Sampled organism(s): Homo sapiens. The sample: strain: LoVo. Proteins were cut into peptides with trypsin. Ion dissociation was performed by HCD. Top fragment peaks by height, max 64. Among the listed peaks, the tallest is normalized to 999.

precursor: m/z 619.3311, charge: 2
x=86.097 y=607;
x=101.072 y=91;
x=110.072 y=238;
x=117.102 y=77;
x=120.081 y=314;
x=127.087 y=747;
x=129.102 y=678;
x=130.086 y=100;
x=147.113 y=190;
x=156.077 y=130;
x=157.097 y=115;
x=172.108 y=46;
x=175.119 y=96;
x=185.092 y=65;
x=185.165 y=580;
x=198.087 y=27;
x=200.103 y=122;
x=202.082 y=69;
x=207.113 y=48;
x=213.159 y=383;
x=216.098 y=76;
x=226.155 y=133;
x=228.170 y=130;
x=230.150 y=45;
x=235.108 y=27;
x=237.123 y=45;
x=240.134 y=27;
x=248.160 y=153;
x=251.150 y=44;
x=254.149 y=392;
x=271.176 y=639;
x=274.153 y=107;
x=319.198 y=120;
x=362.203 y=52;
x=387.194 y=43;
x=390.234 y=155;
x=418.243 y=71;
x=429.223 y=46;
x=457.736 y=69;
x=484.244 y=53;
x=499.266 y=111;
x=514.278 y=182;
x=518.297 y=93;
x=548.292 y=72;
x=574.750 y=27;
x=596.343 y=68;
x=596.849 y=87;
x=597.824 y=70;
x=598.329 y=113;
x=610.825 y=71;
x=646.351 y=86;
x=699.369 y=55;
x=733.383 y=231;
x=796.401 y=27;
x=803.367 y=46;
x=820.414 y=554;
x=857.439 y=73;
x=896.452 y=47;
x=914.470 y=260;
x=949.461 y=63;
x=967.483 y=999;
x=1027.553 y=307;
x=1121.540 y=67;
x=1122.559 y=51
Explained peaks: y1 at 147.11, y2 at 248.16, y3 at 319.20, y4 at 390.23, y5 at 518.30, y6 at 646.35, y7 at 733.38, y8 at 820.41, y9 at 967.48, y9++ at 484.24, y10++ at 548.29, b2 at 271.18, b3 at 418.24, y1-H2O at 129.10, y1-NH3 at 130.09, y2-H2O at 230.15, b2-NH3 at 254.15, internal-QA-CO at 172.11, internal-SQ-H2O at 198.09, internal-QA at 200.10, internal-FS-CO at 207.11, internal-SQ at 216.10, internal-FS at 235.11, immonium Q at 101.07, immonium F at 120.08
Proposed peptide: [+43.0058]-VKFSSQQAATK - 0.99
Modified residues: carbamylation on the N-terminus; Formula: C53H88N16O18; Monoisotopic mass: 1236.6463 Da; Mass error: +1.1 ppm; Intensity explained: 49%; From protein: PC4 and SFRS1-interacting protein (PSIP1, O75475); Observed mass: 1236.648 Da; Residues whose order the peaks leave open: none